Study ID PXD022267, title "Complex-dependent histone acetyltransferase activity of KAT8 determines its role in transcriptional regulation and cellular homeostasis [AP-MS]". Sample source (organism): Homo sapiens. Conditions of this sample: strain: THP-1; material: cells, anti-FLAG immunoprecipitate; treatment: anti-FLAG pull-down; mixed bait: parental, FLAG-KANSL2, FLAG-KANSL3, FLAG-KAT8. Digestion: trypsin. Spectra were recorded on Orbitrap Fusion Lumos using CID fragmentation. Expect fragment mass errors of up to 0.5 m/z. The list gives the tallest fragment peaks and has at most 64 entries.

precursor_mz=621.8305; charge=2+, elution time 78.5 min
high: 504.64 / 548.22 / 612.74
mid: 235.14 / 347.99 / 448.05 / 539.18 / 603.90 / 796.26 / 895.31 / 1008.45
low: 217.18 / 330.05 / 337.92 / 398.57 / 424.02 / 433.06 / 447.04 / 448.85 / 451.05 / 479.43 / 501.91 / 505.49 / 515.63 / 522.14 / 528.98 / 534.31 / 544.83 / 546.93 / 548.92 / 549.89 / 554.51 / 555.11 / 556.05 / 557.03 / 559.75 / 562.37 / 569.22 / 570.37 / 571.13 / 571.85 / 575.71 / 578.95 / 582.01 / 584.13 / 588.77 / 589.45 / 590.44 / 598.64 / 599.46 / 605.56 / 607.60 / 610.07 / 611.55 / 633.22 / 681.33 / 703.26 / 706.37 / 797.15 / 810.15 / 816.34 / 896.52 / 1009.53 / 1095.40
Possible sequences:
#1 [+304.2071]-QEAYVLSE	almost certain, 99%
Mods: a TMTpro tag on the N-terminus
Molecular formula: C49[13C]7H88N10[15N]2O19
Theoretical neutral mass: 1241.6464 Da
Mass error: +0.0 ppm
Backbone bonds with an ion: 5 of 7
Protein's organism: Homo sapiens
Observed mass: 1241.646 Da
Explained peaks: 235.14 y2, 330.05 y3-H2O, 347.99 y3, 447.04 y4, 534.31 a2, 562.37 b2, 610.07 y5, 612.74 p-H2O^2, 633.22 b3, 796.26 b4, 797.15 b4 iso1, 895.31 b5, 1008.45 b6, 1009.53 b6 iso1